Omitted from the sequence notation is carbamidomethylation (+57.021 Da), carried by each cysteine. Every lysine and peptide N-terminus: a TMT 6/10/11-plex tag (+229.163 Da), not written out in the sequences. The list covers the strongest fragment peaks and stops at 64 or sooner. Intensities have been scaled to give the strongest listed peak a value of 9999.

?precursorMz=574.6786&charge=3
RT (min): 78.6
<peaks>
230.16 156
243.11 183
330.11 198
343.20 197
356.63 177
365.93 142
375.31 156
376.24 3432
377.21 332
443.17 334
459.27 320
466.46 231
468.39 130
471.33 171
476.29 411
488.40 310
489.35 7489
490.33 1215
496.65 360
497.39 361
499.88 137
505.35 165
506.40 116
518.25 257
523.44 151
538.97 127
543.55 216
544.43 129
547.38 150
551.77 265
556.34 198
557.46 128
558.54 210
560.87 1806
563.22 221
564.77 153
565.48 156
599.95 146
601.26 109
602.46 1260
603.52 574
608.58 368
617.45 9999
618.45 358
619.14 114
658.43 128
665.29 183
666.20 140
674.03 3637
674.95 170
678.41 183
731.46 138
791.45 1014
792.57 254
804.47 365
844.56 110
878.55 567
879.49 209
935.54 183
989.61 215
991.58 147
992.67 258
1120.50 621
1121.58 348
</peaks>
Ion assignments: {"y1": 376.24, "y1 isotope": 377.21, "b7-H2O++": 459.27, "y7++": 466.46, "y2": 489.35, "y2 isotope": 490.33, "b9-H2O++": 551.77, "b9++": 560.87, "b3": 563.22, "y3": 602.46, "y3 isotope": 603.52, "b10++": 617.45, "b11++": 674.03, "b5": 791.45, "b5 isotope": 792.57, "y6": 844.56, "b6": 878.55, "b6 isotope": 879.49, "b7": 935.54, "b8": 992.67, "b9": 1120.50, "b9 isotope": 1121.58}
First choice: YLGDLSGGQILK [secure]
PTMs: only the fixed ones
Backbone bonds with an ion: 8 of 11
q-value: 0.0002
From protein: heme oxygenase (biliverdin-producing) (Synpcc7942_1858, Q9Z3G6)
Order taken from the database: Y1-G3, D4-L5

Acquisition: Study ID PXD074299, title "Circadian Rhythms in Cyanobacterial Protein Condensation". The sample is from Synechococcus elongatus PCC 7942 = FACHB-805. The sample: strain: PCC 7942; time: dusk; extract: insoluble pellet fraction. Proteolysis was carried out with trypsin. Note that the data were acquired on Orbitrap Fusion Lumos with CID fragmentation. Fragment tolerance: 0.5 m/z.